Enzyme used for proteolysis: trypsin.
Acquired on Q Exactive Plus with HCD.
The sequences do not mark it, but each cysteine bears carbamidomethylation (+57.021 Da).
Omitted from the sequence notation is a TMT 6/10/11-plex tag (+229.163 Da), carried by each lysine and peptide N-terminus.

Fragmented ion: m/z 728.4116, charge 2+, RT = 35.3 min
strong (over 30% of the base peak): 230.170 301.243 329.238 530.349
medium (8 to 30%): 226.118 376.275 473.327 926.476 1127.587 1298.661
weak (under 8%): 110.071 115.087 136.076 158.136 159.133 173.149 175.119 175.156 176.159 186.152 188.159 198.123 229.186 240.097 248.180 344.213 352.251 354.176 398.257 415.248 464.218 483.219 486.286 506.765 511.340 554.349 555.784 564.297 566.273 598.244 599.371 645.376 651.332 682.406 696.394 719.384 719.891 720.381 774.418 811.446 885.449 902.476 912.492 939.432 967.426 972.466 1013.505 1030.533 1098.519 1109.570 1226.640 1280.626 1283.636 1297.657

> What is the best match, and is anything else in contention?
VPQQEDGPK - very high

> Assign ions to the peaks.
376.275 = y1 | 473.327 = y2 | 530.349 = y3 | 645.376 = y4 | 774.418 = y5 | 902.476 = y6 | 1030.533 = y7 | 1127.587 = y8 | 564.297 = y8²⁺ | 329.238 = b1 | 554.349 = b3 | 682.406 = b4 | 811.446 = b5 | 926.476 = b6 | 885.449 = y6-NH3 | 1013.505 = y7-NH3 | 506.765 = y7-H2O²⁺ | 1109.570 = y8-H2O | 555.784 = y8-NH3²⁺ | 301.243 = a1 | 198.123 = internal PQ-CO | 226.118 = internal PQ | 354.176 = internal PQQ | 483.219 = internal PQQE | 598.244 = internal PQQED | 230.170 = intact tag

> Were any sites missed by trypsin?
No missed sites.

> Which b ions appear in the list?
b1, b3, b4, b5 and b6.

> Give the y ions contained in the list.
y1, y2, y3, y4, y5, y6, y7 and y8.

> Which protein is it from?
General transcription factor IIF subunit 1 (Gtf2f1, Q3THK3), residues 291 to 299.